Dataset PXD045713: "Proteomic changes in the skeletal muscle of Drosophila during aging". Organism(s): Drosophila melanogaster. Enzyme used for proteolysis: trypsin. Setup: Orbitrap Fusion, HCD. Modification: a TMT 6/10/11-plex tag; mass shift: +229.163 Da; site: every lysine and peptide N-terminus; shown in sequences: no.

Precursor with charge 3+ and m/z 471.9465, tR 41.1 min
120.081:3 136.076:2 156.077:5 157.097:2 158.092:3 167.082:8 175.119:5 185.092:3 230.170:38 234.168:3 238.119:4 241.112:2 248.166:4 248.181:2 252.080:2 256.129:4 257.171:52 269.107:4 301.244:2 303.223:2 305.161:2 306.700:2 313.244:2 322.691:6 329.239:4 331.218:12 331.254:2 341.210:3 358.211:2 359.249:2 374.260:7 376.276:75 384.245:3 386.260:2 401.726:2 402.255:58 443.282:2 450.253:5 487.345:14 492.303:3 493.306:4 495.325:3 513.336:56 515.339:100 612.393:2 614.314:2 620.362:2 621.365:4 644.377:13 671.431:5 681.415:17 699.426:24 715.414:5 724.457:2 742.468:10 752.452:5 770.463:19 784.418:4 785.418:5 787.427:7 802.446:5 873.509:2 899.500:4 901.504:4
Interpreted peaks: [(376.28, "y1 +K"), (513.34, "y2 +H"), (257.17, "y2++"), (644.38, "y3 +M"), (322.69, "y3++"), (715.41, "y4 +A"), (358.21, "y4++"), (802.45, "y5 +S"), (401.73, "y5++"), (899.50, "y6 +P"), (450.25, "y6++"), (331.22, "b1 +T"), (402.26, "b2 +A"), (515.34, "b3 +L"), (612.39, "b4 +P"), (699.43, "b5 +S"), (770.46, "b6 +A"), (901.50, "b7 +M"), (359.25, "y1-NH3"), (495.33, "y2-H2O"), (785.42, "y5-NH3"), (384.25, "b2-H2O"), (681.42, "b5-H2O"), (752.45, "b6-H2O"), (303.22, "a1"), (374.26, "a2"), (487.35, "a3"), (671.43, "a5"), (742.47, "a6"), (873.51, "a7"), (157.10, "internal PS-CO"), (167.08, "internal PS-H2O"), (185.09, "internal PS"), (238.12, "internal PSA-H2O"), (241.11, "internal MH-CO"), (256.13, "internal PSA"), (269.11, "internal MH"), (230.17, "cleaved tag")]
Interpretation: TALPSAMHK 0.99
Mods: only the fixed ones
Calculated mass: 1412.8216 Da
Precursor mass error: -2.7 ppm
Intensity explained: 89%
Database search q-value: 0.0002
Species: Drosophila melanogaster
Observed mass: 1412.818 Da
Residues the ladder does not order: none